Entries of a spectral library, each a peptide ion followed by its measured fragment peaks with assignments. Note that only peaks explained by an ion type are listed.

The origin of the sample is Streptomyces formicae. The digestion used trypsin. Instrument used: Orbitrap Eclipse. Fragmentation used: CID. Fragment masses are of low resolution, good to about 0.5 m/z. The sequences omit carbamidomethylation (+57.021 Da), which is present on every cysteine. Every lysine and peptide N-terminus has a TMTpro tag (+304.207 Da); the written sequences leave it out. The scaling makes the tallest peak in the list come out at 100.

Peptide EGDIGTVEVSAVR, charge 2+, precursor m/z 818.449
432.2	5 <y4>
434.2	16 <b1>
531.4	26 <y5>
606.2	85 <b3>
660.3	10 <y6>
719.3	19 <b4>
759.5	13 <y7>
776.4	5 <b5>
809.4	46 <prec-H2O++>
860.6	5 <y8>
877.5	7 <b6>
917.5	33 <y9>
976.5	16 <b7>
1030.6	100 <y10>
1031.5	15 <y10 13C>
1087.5	4 <b8-H2O>
1105.6	35 <b8>
1106.5	4 <b8 13C>
1202.7	50 <y12>
1203.6	8 <y12 13C>
1204.7	12 <b9>
1291.7	5 <b10>
1344.6	7 <b11-H2O>
1362.7	4 <b11>
1461.8	18 <b12>
1462.8	6 <b12 13C>
Confidence: firm

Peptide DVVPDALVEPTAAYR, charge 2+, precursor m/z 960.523
420.3	21 <b1>
491.3	4 <a2>
519.3	18 <b2>
590.3	5 <a3>
618.4	44 <b3>
619.3	2 <b3 13C>
678.3	25 <y6>
807.4	6 <y7>
830.5	22 <b5>
831.4	2 <b5 13C>
901.5	4 <b6>
906.5	5 <y8>
1014.6	6 <b7>
1019.5	4 <y9>
1090.6	44 <y10>
1091.6	6 <y10 13C>
1113.6	8 <b8>
1205.6	2 <y11>
1242.7	23 <b9>
1243.6	3 <b9 13C>
1302.7	100 <y12>
1303.7	15 <y12 13C>
1401.7	18 <y13>
1402.7	3 <y13 13C>
1500.8	20 <y14>
1501.7	5 <y14 13C>
Confidence: firm

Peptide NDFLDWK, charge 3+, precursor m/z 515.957
159.0	11 <imm(W)>
319.2	35 <y2++>
341.1	8 <b3++>
376.7	34 <y3++>
397.7	21 <b4++>
451.4	100 <y1>
452.2	28 <y1 13C>
455.2	22 <b5++>
534.3	15 <b2>
548.2	41 <b6++>
564.3	4 <y6++>
637.4	29 <y2>
638.4	7 <y2 13C>
681.3	21 <b3>
682.3	11 <b3 13C>
752.4	19 <y3>
753.4	8 <y3 13C>
794.4	20 <b4>
909.4	42 <b5>
Confidence: firm